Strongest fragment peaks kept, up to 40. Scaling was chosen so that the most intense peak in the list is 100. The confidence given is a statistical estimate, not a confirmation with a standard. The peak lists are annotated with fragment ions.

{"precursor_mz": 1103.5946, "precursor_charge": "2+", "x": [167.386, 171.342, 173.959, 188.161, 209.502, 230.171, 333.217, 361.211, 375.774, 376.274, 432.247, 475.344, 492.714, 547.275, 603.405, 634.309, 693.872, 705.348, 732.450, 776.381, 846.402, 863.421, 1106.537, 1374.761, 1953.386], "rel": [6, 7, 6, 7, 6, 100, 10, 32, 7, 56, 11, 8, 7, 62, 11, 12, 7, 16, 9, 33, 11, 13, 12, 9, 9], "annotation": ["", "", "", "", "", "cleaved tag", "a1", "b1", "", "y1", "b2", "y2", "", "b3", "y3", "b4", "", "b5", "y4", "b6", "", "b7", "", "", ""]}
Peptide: [TMT6plex]-MADSAASLEQQLEQVK[TMT6plex], 0.99
PTMs: a TMT 6/10/11-plex tag on the N-terminus and a TMT 6/10/11-plex tag on K16; Mass error: +1.3 ppm; Matched intensity: 80%; Bond coverage: 11 of 15; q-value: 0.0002; Protein match: Golgin subfamily A member 3 (GOLGA3, Q08378); Position in protein: 687-702; Order not shown by the fragments: L8-L12

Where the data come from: This one is from Homo sapiens. Experimental condition: material: secretome (cell culture supernatant). The protease used was trypsin. The data come from Q Exactive.